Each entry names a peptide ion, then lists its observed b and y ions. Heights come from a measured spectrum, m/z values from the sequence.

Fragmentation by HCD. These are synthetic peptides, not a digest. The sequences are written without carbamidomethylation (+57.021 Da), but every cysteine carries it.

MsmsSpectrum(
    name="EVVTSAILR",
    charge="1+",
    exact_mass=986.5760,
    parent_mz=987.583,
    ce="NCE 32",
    mz=[175.1190,229.1183,288.2030,328.1867,401.2871,429.2344,516.2664,559.3562,587.3035,660.4039,700.3876,759.4723,813.4716,858.5407],
    intensity=[1.000,0.302,0.140,0.234,0.104,0.168,0.080,0.082,0.478,0.069,0.249,0.041,0.058,0.405],
    ion=["y1","b2","y2","b3","y3","b4","b5","y5","b6","y6","b7","y7","b8","y8"]
)

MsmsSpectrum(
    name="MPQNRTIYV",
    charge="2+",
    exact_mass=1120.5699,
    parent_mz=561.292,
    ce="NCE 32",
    mz=[118.0863,229.1005,281.1496,314.1552,364.6790,421.2211,447.2456,495.7720,502.7527,627.3032,651.3824,728.3508,765.4254,841.4349,893.4839,990.5367,1004.4982],
    intensity=[0.645,0.065,0.967,0.029,0.257,0.178,0.044,0.838,0.049,0.082,0.067,0.344,0.543,0.621,0.856,1.000,0.124],
    ion=["y1","b2","y2","b5^2+","b6^2+","b7^2+","y7^2+","y8^2+","b8^2+","b5","y5","b6","y6","b7","y7","y8","b8"]
)

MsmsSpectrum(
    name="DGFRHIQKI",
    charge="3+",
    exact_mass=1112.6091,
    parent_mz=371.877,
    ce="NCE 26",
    mz=[132.1019,260.1969,388.2554,427.7170,471.2876,491.7645,499.7983,613.2841,726.3682,854.4268],
    intensity=[1.000,0.659,0.335,0.774,0.426,0.984,0.389,0.839,0.678,0.344],
    ion=["y1","y2","y3","b7^2+","y7^2+","b8^2+","y8^2+","b5","b6","b7"]
)

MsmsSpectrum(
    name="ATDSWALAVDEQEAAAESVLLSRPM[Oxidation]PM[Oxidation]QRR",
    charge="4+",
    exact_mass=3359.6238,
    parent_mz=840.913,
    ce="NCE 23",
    mz=[173.0921,175.1190,288.1190,375.1510,561.2303,595.7977,601.6503,632.2675,649.0084,692.0226,708.8818,734.7088,745.3515,758.4160,777.7230,801.9320,816.0653,816.3887,849.0881,866.4532,872.7672,901.9718,910.4618,915.4570,934.1409,937.4904,973.0090,996.1673,1025.1780,1030.4840,1037.5303,1063.5203,1101.5596,1103.5560,1166.0808,1223.5942,1273.1285],
    intensity=[0.061,0.031,0.035,0.119,0.081,0.015,0.011,0.151,0.015,0.021,0.026,0.038,0.086,0.046,0.108,0.028,0.471,0.707,0.669,0.034,1.000,0.042,0.808,0.040,0.908,0.042,0.043,0.169,0.070,0.022,0.053,0.128,0.014,0.012,0.018,0.039,0.016],
    ion=["b2","y1","b3","b4","b5","y9^2+","y15^3+","b6","y17^3+","y18^3+","y11^2+","y19^3+","b7","y12^2+","y20^3+","y13^2+","y21^3+","b8","y22^3+","y14^2+","y23^3+","y15^2+","y24^3+","b9","y25^3+","y16^2+","y17^2+","y26^3+","y27^3+","b10","y18^2+","y28^3+","y19^2+","y8","y20^2+","y21^2+","y22^2+"]
)

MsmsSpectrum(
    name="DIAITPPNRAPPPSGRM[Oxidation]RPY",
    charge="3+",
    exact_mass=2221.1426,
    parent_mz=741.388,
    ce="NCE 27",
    mz=[182.0812,229.1183,279.1339,300.1554,413.2395,514.2871,587.2953,700.8644,714.3857,820.9470,854.9387,905.4625,962.0045,979.4778,997.5231,1049.5739],
    intensity=[0.132,0.580,0.069,1.000,0.288,0.250,0.136,0.080,0.196,0.090,0.546,0.392,0.135,0.057,0.258,0.076],
    ion=["y1","b2","y2","b3","b4","b5","y10^2+","y12^2+","b14^2+","b16^2+","y15^2+","y16^2+","y17^2+","y8","y18^2+","b10"]
)

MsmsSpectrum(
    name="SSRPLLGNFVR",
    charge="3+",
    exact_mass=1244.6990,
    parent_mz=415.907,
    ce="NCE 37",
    mz=[166.0899,175.0713,175.1190,214.6162,271.1583,274.1874,327.7003,331.1725,356.2110,413.2325,421.2558,428.2252,458.2742,535.2987,536.3009,541.3093,579.8408,592.3202,654.3933,705.4042,711.4148,818.4883,825.4577,915.5411],
    intensity=[0.032,0.036,0.614,0.009,0.011,0.321,0.011,0.573,0.006,0.003,0.316,0.141,0.007,0.237,0.076,1.000,0.042,0.834,0.054,0.096,0.088,0.011,0.035,0.024],
    ion=["b3^2+","b2","y1","b4^2+","b5^2+","y2","b6^2+","b3","b7^2+","b8^2+","y3","b4","y8^2+","y4","b10^2+","b5","y10^2+","y5","b6","y6","b7","y7","b8","y8"]
)